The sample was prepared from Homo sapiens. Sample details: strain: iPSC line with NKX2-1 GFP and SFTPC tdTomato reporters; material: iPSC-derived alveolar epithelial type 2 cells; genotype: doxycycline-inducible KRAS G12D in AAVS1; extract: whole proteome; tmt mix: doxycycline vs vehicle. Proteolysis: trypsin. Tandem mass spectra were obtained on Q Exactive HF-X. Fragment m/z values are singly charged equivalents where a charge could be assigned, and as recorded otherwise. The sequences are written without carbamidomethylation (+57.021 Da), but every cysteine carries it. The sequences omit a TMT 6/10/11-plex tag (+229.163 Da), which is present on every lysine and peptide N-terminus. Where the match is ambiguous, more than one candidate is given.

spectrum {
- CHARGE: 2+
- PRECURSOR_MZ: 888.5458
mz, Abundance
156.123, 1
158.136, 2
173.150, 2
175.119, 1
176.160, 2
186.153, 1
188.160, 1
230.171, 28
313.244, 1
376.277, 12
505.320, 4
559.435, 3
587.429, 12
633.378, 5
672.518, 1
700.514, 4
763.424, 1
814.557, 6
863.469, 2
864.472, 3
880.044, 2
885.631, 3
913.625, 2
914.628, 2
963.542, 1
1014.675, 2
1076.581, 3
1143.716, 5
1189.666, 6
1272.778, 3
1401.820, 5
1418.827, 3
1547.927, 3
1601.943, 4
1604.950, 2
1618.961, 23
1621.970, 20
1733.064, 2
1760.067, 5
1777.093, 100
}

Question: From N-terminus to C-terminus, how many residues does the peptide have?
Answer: Peptide length = 9 residues.

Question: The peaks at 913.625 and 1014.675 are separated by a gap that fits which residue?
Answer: Difference 101.050, in line with threonine (T) (residue mass 101.048).

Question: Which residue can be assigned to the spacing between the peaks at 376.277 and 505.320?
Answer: The gap amounts to 129.043; the matching residue is glutamate (E) at residue mass 129.043.

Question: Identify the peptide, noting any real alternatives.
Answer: KLNVTEQEK
Posterior probability: 0.99

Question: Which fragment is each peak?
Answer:
* 376.277 = y1
* 505.320 = y2
* 633.378 = y3
* 863.469 = y5
* 1076.581 = y7
* 1189.666 = y8
* 587.429 = b1
* 700.514 = b2
* 814.557 = b3
* 913.625 = b4
* 1014.675 = b5
* 1143.716 = b6
* 559.435 = a1
* 672.518 = a2
* 885.631 = a4
* 230.171 = intact tag

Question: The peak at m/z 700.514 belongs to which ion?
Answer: m/z 700.514 represents b2, namely the first 2 residues (KL), charge 1+.

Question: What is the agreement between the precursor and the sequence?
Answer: theoretical_mz=888.5453; error=+0.5 ppm.

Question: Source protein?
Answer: Alpha-enolase (ENO1, P06733), residues 81 to 89.

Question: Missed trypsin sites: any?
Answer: Yes; the enzyme missed 1, after K1.